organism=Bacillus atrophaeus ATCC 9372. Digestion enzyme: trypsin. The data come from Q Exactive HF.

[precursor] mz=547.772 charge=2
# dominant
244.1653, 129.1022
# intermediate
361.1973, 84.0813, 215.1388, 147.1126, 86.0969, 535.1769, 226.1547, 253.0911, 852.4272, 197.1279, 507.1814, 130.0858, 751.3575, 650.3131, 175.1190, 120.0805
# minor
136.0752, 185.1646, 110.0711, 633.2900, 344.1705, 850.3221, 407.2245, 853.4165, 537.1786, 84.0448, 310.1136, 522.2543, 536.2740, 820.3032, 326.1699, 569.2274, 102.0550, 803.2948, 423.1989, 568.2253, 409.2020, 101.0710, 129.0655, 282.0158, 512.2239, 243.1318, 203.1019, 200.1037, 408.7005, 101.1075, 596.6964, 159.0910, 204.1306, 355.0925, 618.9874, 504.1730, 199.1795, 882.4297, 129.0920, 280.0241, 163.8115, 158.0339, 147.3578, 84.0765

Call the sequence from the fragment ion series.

The precursor appears at m/z 547.772 with charge 2+; its neutral mass is 1093.529 Da.

The y-ion series, read from the C-terminus, with a start of 19.018 (water plus a proton):
y1 147.1126: +128.0948 = K
y2 244.1653: +97.0527 = P
y3 407.2245: +163.0592 = Y
y4 522.2543: +115.0298 = D
y5 650.3131: +128.0588 = Q
y6 751.3575: +101.0444 = T
MH+ exceeds the last y ion by 343.18, corresponding to an open gap

What the steps support is [gap 343.18]TQDYPK; they leave the rest open.

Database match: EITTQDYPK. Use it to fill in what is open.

343.18 = EIT (calculated 343.174)
Total: 1093.529 Da calculated, 1093.529 Da from the precursor.

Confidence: almost certain, 99%
Peak identities: y2 244.1653, y1-H2O 129.1022, imm. K-NH3 84.0813, a2 215.1388, y1 147.1126, imm. L/I 86.0969, y2-H2O 226.1547, y1-NH3 130.0858, y6 751.3575, y5 650.3131, imm. Y 136.0752, y5-NH3 633.2900, y3 407.2245, imm. E-H2O 84.0448, y4 522.2543, b3-H2O 326.1699, a1 102.0550, imm. Q 101.0710, b2 243.1318, internal TT 203.1019, imm. K 101.1075